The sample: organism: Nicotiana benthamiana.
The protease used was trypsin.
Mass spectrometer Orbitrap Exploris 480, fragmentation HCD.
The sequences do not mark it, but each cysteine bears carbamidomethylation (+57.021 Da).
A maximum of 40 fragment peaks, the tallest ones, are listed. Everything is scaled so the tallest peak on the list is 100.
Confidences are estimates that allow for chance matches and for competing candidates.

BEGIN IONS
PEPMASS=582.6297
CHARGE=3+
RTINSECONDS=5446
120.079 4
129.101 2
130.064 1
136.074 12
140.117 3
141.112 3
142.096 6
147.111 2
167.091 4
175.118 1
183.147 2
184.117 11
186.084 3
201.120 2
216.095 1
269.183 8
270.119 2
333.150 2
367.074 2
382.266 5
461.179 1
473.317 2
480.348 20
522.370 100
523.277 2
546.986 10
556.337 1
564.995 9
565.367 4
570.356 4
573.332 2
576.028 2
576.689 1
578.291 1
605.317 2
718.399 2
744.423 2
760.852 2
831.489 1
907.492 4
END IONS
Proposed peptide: [Gln->pyro-Glu]-QWYLQHYGVDIGRK
Confidence in the match: 90%
Chemical formula: C82H116N22O21; Calculated mass: 1744.8685 Da; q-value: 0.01
Interpreted peaks: y1 = 147.111; y4 = 473.317; y7 = 744.423; y8 = 907.492; b3 = 461.179; y1-18 = 129.101; y10-17^2+ = 578.291; a2 = 270.119; Y immonium = 136.074